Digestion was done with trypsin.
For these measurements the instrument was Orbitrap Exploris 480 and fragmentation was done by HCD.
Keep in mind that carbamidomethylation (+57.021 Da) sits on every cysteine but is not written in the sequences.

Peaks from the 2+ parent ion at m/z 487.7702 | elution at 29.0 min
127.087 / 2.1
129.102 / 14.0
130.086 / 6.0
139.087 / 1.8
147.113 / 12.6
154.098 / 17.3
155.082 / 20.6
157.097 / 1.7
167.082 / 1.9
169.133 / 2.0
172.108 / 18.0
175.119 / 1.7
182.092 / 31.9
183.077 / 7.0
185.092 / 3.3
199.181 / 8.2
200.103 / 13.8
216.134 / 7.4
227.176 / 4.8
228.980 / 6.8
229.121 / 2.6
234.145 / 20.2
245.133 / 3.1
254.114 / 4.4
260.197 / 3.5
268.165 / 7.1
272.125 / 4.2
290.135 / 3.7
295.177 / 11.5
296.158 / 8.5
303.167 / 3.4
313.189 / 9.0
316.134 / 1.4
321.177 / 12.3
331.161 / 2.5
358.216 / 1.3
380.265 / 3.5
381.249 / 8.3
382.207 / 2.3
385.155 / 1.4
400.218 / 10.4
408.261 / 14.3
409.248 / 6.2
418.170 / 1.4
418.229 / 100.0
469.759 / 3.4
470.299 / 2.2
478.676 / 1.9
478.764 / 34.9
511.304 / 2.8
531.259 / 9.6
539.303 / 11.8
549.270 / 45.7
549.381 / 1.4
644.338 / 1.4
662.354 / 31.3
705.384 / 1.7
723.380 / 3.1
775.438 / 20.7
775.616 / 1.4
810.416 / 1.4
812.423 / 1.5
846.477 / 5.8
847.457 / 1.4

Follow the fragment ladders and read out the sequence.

From precursor m/z 487.7702 and charge 2+, the neutral mass comes to 973.526 Da.

In the y series, reading runs from the C-terminus and begins at water plus a proton (19.018):
y1 147.113: +128.095 = K
y2 234.145: +87.032 = S
y3 321.177: +87.032 = S
y4 418.229: +97.052 = P
y5 549.270: +131.041 = M
y6 662.354: +113.084 = L/I
y7 775.438: +113.084 = L/I
y8 846.477: +71.039 = A
Difference between MH+ and the last y ion: 128.06 = Q

Start at 1.007 (a proton) and follow the b series from the N-terminus:
b2 200.103: +199.096 = a gap that could be A + Q
b3 313.189: +113.086 = L/I

The peptide assignment is QAIIMPSSK, for which the calculated mass is 973.527 Da. The ladders do not distinguish L from I.

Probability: 99%
Identified fragments: 129.10 = y1-H2O, 130.09 = y1-NH3, 147.11 = y1, 157.10 = int(PS-CO), 167.08 = int(PS-H2O), 172.11 = a2, 182.09 = b2-H2O, 183.08 = b2-NH3, 185.09 = int(PS), 199.18 = int(II-CO), 200.10 = b2, 216.13 = y2-H2O, 227.18 = int(II), 234.15 = y2, 245.13 = int(IM), 254.11 = int(PSS-H2O), 272.13 = int(PSS), 295.18 = b3-H2O, 296.16 = b3-NH3, 303.17 = y3-H2O, 313.19 = b3, 316.13 = int(MPS), 321.18 = y3, 358.22 = int(IIM), 400.22 = y4-H2O, 408.26 = b4-H2O, 409.25 = b4-NH3, 418.23 = y4, 478.76 = precursor-H2O++, 531.26 = y5-H2O, 539.30 = b5-H2O, 549.27 = y5, 644.34 = y6-H2O, 662.35 = y6, 723.38 = b7-H2O, 775.44 = y7, 810.42 = b8-H2O, 846.48 = y8